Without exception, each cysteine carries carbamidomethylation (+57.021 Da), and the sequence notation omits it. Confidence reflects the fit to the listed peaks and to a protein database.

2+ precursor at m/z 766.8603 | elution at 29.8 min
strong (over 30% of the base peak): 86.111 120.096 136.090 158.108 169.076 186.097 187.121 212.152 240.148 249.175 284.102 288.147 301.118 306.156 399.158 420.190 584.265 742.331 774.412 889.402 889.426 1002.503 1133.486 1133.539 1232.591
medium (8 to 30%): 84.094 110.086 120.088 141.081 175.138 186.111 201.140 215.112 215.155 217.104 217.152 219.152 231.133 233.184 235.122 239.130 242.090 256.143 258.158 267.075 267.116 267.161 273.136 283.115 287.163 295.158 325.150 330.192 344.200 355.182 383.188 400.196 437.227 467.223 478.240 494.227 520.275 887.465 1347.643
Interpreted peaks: 437.227 y3 +FRD, 584.265 y4 +F, 742.331 y6 +SA, 889.426 y7 +F, 1002.503 y8 +L, 1133.539 y9 +M, 1232.591 y10 +V, 1347.643 y11 +D, 301.118 b3 +NAD, 400.196 b4 +V, 420.190 y3-NH3, 344.200 int VML
Plausible peptides:
- NADVMLFSAFFRD	99%
Formula: C70H101N17O20S | Theoretical neutral mass: 1531.7129 Da | Taxon: Helicobacter pylori | Observed mass: 1531.706 Da

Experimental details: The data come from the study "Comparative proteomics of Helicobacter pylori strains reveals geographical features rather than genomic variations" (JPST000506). Experimental condition: organism: Helicobacter pylori. Digested with trypsin.